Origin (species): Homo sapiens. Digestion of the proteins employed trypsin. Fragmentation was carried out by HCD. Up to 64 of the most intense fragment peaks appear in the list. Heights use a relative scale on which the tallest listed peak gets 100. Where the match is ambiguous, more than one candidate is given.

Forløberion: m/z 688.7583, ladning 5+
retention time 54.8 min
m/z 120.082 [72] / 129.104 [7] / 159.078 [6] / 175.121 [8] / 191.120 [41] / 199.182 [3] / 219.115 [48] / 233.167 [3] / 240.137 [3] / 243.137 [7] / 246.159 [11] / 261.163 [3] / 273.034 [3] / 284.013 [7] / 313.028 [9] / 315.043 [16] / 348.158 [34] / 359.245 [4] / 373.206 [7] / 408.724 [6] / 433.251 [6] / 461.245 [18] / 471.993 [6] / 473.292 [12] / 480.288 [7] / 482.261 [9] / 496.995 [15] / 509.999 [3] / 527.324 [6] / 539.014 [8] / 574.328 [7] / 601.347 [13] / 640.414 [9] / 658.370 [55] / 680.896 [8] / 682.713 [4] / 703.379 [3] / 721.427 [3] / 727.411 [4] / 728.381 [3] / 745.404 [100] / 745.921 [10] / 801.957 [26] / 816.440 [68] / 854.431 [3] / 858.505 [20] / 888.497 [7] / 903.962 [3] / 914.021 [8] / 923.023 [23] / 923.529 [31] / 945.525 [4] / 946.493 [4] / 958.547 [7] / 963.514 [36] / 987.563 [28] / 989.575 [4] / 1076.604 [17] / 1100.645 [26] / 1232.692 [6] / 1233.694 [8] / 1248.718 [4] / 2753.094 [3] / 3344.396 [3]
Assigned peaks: 175.121 y1 +R, 246.159 y2 +A, 359.245 y3 +L, 473.292 y4 +N, 601.347 y5 +Q, 658.370 y6 +G, 745.404 y7 +S, 373.206 y7^2, 816.440 y8 +A, 408.724 y8^2, 963.514 y9 +F, 482.261 y9^2, 1076.604 y10 +L, 1232.692 y12 +GV, 680.896 y13^2 +K, 129.104 b2^2 +KK, 728.381 y7-NH3, 946.493 y9-NH3, 159.078 SA internal, 191.120 FA-CO internal, 219.115 FA internal, 233.167 LF-CO internal, 261.163 LF internal, 120.082 immonium F, 1233.694 y12 13C
ID: KKMAVSAKLYGSGDQEAWQKGVLFASGQNLAR picked at isotope +1 (toss-up); alternatively KKMAVSAKLYGSGDQ[+0.9840]EAWQKGVLFASGQNLAR (long shot); alternatively KKMAVSAKLYGSGDQEAWQ[+0.9840]KGVLFASGQNLAR (long shot)
Source protein: Cytosol aminopeptidase (LAP3, P28838); Observed mass: 3438.755 Da (M+1 peak)